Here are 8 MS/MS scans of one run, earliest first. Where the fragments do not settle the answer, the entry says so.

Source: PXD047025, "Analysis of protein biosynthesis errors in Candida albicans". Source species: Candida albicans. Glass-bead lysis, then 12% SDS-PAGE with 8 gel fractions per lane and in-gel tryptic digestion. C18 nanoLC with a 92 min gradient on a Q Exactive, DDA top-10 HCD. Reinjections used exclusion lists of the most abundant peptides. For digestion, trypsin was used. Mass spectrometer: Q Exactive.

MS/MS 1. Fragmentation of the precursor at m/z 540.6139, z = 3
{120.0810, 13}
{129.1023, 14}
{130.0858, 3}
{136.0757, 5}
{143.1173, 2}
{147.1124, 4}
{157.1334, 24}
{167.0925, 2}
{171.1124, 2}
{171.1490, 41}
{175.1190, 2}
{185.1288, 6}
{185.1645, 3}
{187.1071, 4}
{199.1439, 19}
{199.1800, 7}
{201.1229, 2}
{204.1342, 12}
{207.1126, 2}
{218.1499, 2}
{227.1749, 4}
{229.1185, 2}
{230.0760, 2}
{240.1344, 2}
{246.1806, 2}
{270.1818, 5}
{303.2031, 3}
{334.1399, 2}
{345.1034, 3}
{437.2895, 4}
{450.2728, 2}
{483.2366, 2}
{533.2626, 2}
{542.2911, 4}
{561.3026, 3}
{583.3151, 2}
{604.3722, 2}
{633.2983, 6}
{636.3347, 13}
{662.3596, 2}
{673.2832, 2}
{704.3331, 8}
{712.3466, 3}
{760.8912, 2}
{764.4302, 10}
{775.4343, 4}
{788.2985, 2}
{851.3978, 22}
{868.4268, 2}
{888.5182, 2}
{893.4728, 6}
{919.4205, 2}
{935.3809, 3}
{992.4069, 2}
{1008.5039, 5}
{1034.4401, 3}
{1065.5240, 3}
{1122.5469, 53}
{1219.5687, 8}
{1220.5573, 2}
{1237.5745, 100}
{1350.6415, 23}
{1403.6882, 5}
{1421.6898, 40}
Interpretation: VVAIDGGDEKGE(+57.02)FVK [outside chance]; else VVAIDGGDEKGEFVK(+57.02) [outside chance]
The fragments leave the site open.
Peak assignments for the leading candidate:
120.08 imm. F
129.10 y1-H2O+
130.09 y1-NH3+
143.12 internal VA-CO
147.11 y1+
157.13 internal AI-CO
171.11 internal VA
171.15 a2+
185.13 internal AI
199.14 b2+
201.12 internal ID-CO
229.12 internal ID
230.08 internal DGG
246.18 y2+
270.18 b3+
334.14 internal E(+57.02)F
345.10 internal DGGD
533.26 y9++
561.30 y4-H2O+
636.33 y5+
760.89 y14++
764.43 y6+
893.47 y7+
1008.50 y8+
1065.52 y9+
1122.55 y10+
1219.57 y11-H2O+
1220.56 y11-NH3+
1237.57 y11+
1350.64 y12+
1403.69 y13-H2O+
1421.69 y13+

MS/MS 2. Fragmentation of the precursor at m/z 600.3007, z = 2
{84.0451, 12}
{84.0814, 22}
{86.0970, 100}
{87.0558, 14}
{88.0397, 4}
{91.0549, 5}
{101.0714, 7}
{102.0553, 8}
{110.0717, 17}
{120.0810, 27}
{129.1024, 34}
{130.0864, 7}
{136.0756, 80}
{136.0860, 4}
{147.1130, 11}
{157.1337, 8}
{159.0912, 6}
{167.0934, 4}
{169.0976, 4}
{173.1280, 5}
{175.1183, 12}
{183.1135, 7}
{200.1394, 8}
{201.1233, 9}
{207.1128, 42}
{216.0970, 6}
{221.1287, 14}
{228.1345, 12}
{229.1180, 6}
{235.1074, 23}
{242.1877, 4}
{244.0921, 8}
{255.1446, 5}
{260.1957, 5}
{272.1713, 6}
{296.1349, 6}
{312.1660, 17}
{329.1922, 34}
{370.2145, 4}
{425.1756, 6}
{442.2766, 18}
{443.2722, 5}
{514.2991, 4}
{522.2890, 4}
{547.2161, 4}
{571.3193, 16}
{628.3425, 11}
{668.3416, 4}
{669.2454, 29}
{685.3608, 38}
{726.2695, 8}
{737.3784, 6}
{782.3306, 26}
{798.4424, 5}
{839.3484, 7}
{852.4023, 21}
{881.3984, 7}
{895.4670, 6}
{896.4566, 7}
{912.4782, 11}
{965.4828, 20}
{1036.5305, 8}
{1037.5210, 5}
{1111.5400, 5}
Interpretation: YALDNTS(+27.99)FIK [uncertain]; else YALDNT(+27.99)SFIK [outside chance]
The fragments leave the site open.
Peak assignments for the leading candidate:
84.08 imm. K-NH3
86.10 imm. L/I
87.06 imm. N
88.04 imm. D
120.08 imm. F
129.10 y1-H2O+
130.09 y1-NH3+
136.08 imm. Y
147.11 y1+
207.11 a2+
235.11 b2+
260.20 y2+
312.17 y5++
522.29 y4+
737.38 y6+
852.40 y7+
965.48 y8+
1036.53 y9+

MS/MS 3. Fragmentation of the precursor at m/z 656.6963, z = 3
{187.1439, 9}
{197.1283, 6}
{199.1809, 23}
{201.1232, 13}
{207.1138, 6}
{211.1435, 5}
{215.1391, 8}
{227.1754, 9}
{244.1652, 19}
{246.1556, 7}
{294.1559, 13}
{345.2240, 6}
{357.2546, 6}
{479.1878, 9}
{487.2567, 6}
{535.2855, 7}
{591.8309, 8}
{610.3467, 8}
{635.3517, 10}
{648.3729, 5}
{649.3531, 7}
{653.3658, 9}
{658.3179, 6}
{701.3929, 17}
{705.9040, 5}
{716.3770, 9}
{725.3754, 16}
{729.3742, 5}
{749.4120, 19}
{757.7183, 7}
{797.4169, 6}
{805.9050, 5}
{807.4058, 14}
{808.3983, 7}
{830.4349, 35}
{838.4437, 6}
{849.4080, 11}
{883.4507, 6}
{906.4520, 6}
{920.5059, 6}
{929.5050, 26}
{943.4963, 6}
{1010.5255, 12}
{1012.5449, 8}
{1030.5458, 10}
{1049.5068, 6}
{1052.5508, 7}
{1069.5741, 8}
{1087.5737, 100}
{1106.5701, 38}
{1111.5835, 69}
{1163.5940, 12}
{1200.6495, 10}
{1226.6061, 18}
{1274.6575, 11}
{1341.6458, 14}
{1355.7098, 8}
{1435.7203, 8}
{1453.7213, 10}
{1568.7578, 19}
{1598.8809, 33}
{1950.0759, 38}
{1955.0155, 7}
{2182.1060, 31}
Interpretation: QQITSIID(+57.02)NLNKADLPK [outside chance]; else QQITSIIDNLNKAD(+57.02)LPK [outside chance]; else QQITSIIDNLNK(+57.02)ADLPK [outside chance]
The fragments leave the site open.
Peak assignments for the leading candidate:
244.17 y2+
357.25 y3+
649.35 y11++
653.37 b6-H2O+
705.90 y12++
749.41 y13++
797.42 b14-H2O++
920.51 y16++
1052.55 b9-H2O+
1598.88 y14+

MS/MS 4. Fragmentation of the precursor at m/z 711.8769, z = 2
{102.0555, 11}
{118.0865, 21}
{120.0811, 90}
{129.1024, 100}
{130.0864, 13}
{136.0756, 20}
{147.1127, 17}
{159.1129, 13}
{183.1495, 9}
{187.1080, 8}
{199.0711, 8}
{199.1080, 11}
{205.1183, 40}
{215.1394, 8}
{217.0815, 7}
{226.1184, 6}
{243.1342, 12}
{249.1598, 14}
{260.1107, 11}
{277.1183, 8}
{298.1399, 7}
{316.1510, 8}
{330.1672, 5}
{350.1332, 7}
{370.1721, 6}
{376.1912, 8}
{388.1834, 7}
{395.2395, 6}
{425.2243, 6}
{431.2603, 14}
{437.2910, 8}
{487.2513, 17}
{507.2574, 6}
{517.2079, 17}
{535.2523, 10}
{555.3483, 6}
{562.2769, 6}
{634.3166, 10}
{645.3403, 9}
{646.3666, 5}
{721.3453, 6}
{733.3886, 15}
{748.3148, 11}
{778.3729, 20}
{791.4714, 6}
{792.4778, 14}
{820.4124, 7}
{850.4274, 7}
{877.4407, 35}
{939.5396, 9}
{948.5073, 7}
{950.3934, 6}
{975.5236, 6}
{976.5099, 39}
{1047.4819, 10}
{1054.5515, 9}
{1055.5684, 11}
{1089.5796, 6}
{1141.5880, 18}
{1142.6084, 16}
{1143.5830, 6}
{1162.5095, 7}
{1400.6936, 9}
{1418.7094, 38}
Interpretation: (+57.02)-VSSGFKDVVLESV [favoured]
Peak assignments:
102.06 imm. E
118.09 y1+
120.08 imm. F
129.10 a1+
187.11 y2-H2O+
199.07 internal ES-H2O
205.12 y2+
215.14 internal LE-CO
217.08 internal ES
226.12 b2-H2O+
243.13 internal LE
316.15 y3-H2O+
330.17 internal LES
370.17 b4-H2O+
388.18 b4+
507.26 a5+
535.25 b5+
645.34 b6-H2O+
778.37 b7+
877.44 b8+
976.51 b9+

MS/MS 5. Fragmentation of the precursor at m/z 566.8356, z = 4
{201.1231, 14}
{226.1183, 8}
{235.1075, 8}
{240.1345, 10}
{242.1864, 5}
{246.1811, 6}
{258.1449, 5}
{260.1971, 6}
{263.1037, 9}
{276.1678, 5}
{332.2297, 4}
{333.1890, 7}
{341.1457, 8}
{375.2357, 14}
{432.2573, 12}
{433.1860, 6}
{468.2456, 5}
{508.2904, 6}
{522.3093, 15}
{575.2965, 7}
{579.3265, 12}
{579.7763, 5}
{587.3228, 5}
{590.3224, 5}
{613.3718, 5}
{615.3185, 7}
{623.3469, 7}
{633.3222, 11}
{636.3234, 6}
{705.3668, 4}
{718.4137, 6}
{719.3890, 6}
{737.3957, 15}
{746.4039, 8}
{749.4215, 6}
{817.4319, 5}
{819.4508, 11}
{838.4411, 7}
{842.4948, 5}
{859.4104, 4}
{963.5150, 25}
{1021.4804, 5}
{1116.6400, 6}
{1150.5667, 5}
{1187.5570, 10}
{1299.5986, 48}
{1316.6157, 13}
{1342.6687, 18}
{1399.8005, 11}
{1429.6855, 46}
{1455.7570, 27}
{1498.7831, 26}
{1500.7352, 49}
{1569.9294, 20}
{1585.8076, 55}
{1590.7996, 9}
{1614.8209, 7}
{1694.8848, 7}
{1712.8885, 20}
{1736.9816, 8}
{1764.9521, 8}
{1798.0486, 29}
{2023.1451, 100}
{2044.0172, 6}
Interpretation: no reliable match

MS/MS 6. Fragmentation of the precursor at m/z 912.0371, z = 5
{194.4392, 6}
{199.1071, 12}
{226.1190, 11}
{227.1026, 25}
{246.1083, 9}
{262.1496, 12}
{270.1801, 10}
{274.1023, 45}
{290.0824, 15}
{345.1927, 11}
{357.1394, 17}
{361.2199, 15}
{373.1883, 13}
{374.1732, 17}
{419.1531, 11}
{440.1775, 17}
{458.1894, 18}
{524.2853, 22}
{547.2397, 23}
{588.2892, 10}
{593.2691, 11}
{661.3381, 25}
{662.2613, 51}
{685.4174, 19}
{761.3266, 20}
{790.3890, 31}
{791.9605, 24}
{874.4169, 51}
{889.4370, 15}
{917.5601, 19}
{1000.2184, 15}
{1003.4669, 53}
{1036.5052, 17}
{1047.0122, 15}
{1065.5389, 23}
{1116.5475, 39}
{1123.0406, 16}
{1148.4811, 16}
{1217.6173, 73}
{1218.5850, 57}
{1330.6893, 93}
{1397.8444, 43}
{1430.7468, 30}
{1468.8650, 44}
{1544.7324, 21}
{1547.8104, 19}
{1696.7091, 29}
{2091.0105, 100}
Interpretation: KPIQVLTHPQVGVANNDSDDLPEFLESNNDDDFVEHYVSR selected as M+3 [probable]
Peak assignments:
262.15 y2+
361.22 y3+
374.17 internal PEF
524.29 y4+
661.34 y5+
790.39 y6+
791.96 b15++
889.44 y7+
917.56 b8+
1036.51 y8+
1397.84 b13+
1468.87 b14+
1696.71 y14+

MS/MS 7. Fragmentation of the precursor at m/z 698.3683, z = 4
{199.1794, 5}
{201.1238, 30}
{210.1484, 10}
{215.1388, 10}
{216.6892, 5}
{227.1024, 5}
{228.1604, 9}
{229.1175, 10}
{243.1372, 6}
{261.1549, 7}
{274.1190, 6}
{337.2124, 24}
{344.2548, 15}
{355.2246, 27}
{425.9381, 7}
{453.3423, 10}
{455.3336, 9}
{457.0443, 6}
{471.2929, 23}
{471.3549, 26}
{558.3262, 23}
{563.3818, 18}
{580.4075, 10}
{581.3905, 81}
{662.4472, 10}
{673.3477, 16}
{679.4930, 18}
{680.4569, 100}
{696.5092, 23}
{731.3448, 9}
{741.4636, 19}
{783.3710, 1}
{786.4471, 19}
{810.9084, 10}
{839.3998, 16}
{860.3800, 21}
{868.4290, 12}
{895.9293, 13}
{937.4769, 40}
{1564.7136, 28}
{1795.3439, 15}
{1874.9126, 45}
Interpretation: DIAEARPDITH(+57.02)QC(+57.02)LLTLLDSPINK [outside chance]
Peak assignments:
201.12 a2+
229.12 b2+
261.15 y2+
471.29 y4+
558.33 y5+
673.35 y6+
786.45 y7+
839.40 b14++
868.43 b8+
895.93 b15++
937.48 b16-H2O++
1564.71 b13+
1874.91 b16-NH3+

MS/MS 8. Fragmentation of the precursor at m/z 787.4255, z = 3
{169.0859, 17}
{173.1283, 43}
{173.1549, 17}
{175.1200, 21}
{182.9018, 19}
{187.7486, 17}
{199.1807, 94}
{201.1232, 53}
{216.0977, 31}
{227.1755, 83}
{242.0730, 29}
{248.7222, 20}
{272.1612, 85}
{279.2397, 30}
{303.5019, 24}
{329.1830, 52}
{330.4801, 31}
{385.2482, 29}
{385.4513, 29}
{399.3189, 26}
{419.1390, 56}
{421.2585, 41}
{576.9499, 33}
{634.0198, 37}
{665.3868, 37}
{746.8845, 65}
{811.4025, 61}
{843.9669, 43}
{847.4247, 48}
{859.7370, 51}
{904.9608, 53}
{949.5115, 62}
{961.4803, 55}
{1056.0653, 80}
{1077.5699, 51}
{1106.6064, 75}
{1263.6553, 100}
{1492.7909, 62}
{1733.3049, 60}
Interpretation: LLITNLAEGTAWQDIKD(+57.02)FVR [outside chance]; else LLITNLAEGTAWQD(+57.02)IKDFVR [outside chance]; else LLITNLAEGTAWQDIK(+57.02)DFVR [outside chance]
The fragments leave the site open.
Peak assignments for the leading candidate:
175.12 y1+
199.18 a2+
227.18 b2+
329.18 internal ITN
421.26 y3+
746.88 y12++
811.40 y13++
949.51 y7+
1077.57 y8+
1263.66 y9+